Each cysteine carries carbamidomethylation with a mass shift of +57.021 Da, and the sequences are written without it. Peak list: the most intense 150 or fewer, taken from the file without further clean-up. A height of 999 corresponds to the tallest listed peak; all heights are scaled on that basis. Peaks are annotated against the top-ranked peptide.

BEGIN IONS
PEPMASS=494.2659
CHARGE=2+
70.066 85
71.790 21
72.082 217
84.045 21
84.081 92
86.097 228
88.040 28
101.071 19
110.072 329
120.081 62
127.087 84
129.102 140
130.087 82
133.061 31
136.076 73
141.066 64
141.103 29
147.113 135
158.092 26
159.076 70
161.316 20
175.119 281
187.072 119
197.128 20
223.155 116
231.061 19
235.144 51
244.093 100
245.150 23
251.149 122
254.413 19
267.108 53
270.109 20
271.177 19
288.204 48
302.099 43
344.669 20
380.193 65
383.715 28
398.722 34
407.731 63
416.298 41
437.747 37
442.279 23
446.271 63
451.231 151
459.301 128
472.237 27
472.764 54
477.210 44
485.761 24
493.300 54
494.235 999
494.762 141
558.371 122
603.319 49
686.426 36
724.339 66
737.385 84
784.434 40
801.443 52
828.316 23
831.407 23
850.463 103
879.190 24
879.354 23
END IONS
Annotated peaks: y1 = 175.119; imm(L/I) = 86.097; imm(V) = 72.082; y3 = 459.301; y4 = 558.371; b2 = 187.072; a2 = 159.076; y6 = 801.443; y2 = 288.204; b3 = 302.099; y6-NH3 = 784.434; y5 = 686.426; imm(D) = 88.040; y1-NH3 = 158.092; prec-NH3^2+ = 485.761; y3-NH3 = 442.279; imm(Q-NH3) = 84.045; y2-NH3 = 271.177; imm(Q) = 101.071
Hits:
1. ADDQVK(+43.01)IR: probable
Chemical formula: C40H70N14O15; Monoisotopic mass: 986.5145 Da; Error: +2.8 ppm; Intensity explained: 28%; Bonds covered: 6 of 7; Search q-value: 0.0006; Order not fixed by the main ion series: A1-D2

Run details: The biological source of the sample is Pseudomonas aeruginosa BWHPSA046. Experimental condition: strain: PAO1; material: total cell lysate; extract: streptavidin enrichment of desthiobiotin-clicked proteins. Enzyme used for proteolysis: trypsin. The peptides were measured on Q Exactive Plus. Processing: isotope clusters collapsed and converted to charge 1; other peaks left as measured.